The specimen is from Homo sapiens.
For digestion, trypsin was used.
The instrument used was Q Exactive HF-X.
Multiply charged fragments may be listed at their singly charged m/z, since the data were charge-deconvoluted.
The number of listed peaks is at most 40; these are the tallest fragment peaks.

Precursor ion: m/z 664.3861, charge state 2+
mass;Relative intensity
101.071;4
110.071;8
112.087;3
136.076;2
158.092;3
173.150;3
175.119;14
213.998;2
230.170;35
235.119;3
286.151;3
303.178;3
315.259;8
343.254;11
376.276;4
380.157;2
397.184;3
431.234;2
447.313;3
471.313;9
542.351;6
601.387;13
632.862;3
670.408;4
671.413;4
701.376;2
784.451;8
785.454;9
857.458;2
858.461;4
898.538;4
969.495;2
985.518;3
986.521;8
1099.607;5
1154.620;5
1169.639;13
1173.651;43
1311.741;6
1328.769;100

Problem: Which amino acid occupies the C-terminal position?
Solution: Residue: arginine (R).

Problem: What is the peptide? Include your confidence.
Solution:
  (tmt)-LQAQNIQQR - 99%

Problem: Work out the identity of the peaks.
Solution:
101.071	imm(Q)
112.087	imm(R-NH3)
158.092	y1-NH3
175.119	y1
230.170	whole tag
286.151	y2-NH3
303.178	y2
315.259	a1
343.254	b1
431.234	y3
471.313	b2
542.351	b3
670.408	b4
784.451	b5
857.458	y7
985.518	y8

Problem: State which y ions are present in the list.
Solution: y1, y2, y3, y7 and y8.

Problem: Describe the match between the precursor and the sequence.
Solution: The m/z should be 664.3858 in theory, so the error is +0.4 ppm.

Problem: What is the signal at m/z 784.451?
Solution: For m/z 784.451, the assignment is b5: the first 5 residues (LQAQN), charge 1+.